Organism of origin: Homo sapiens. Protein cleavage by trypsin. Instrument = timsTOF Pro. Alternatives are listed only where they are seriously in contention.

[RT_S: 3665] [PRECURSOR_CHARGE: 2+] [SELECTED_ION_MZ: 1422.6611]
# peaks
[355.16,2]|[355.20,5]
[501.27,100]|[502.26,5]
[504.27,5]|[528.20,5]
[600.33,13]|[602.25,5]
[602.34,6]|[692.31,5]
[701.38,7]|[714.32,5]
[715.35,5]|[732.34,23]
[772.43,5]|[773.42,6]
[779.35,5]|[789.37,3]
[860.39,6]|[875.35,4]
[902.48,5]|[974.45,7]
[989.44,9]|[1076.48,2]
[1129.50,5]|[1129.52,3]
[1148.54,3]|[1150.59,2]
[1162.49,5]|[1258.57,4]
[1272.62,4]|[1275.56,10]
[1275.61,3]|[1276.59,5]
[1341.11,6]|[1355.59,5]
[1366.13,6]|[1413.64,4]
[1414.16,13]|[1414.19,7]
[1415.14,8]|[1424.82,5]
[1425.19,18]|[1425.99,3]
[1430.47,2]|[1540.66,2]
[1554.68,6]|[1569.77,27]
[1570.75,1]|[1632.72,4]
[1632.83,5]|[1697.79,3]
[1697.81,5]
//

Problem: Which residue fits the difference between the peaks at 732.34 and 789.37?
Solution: The spacing of 57.03 matches glycine (G), whose residue mass is 57.02.

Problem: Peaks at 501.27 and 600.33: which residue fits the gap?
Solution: Subtraction gives 99.06, which matches the residue mass of valine (V) (99.07).

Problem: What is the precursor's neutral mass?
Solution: 2843.308 Da, calculated as (m/z − 1.00728) × 2.

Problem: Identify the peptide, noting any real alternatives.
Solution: IGTETTEGAESAQPEAEELEATVPQEK 0.99

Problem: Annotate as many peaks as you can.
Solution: 355.16 (internal QPE), 501.27 (y4), 502.26 (b5), 600.33 (y5), 701.38 (y6), 714.32 (b7-H2O), 732.34 (b7), 772.43 (y7), 789.37 (b8), 860.39 (b9), 989.44 (b10), 1076.48 (b11), 1129.50 (b12-H2O), 1272.62 (y11), 1275.56 (b13), 1355.59 (b14-NH3), 1366.13 (y26++), 1413.64 (p-H2O++), 1414.16 (p-NH3++), 1554.68 (b16-H2O), 1569.77 (y14), 1697.81 (y15)

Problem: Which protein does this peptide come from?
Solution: Amphiphysin (AMPH, P49418), residues 512 to 538.